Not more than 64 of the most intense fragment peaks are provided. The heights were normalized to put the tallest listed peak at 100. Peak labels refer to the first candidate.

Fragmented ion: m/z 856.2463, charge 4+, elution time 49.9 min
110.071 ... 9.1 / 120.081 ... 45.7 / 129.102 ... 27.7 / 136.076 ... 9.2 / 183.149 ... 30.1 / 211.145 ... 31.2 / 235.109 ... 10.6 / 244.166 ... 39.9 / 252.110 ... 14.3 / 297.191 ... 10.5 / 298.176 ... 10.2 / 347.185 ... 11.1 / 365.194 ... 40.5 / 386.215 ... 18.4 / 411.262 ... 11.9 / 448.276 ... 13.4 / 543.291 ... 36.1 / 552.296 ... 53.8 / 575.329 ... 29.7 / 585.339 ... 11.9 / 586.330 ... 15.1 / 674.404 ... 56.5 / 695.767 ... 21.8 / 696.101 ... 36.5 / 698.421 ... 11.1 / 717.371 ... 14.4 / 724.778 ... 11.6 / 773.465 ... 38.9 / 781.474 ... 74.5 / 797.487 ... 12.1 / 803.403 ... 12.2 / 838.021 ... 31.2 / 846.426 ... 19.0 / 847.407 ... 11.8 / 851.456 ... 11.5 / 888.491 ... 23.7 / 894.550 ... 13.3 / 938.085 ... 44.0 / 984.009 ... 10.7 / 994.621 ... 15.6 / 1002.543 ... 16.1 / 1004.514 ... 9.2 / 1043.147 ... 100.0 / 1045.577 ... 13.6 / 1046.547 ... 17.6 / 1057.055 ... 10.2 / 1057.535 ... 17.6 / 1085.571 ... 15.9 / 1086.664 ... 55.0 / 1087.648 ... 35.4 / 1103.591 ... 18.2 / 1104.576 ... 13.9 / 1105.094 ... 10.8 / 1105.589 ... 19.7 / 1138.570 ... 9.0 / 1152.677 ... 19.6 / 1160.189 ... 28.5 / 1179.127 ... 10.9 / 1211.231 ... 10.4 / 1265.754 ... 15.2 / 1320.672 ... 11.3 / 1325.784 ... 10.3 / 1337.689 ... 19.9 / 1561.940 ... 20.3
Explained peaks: Imm-H 110.071, Imm-F 120.081, y1-H2O 129.102, IP-CO internal 183.149, IP internal 211.145, FS internal 235.109, b2 252.110, PAK internal 297.191, SPL internal 298.176, b3-H2O 347.185, b3 365.194, PLSI internal 411.262, y4 448.276, b10-H2O^2+ 543.291, b10^2+ 552.296, b5 575.329, y5 585.339, b6 674.404, y20^3+ 695.767, y20^3+ isotope 696.101, y6 698.421, y21^3+ 724.778, b7 773.465, y15^2+ 781.474, y7 797.487, y16^2+ 838.021, b8 888.491, y17^2+ 894.550, y18^2+ 938.085, y19^2+ 994.621, b9 1002.543, y20^2+ 1043.147, b10-H2O 1085.571, y21^2+ 1086.664, b10 1103.591, y11 1152.677, y22^2+ 1160.189, y12 1265.754, b12-NH3 1320.672, b12 1337.689, y15 1561.940
Top hit: HNIPLVVDNTFSPLSILPAKLGANIVIHSLTK (0.99)
Mods: none | Intensity explained: 76% | Organism: Cellulophaga lytica

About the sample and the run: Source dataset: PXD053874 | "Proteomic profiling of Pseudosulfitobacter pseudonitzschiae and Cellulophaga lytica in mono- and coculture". Species listed for the study: Cellulophaga lytica and Pseudosulfitobacter pseudonitzschiae. Conditions of this sample: material: cells from agar colonies; medium: RMAR agar (1.2% agar). Enzyme used for proteolysis: trypsin. MS instrument: Orbitrap Exploris 480 | fragmentation: HCD.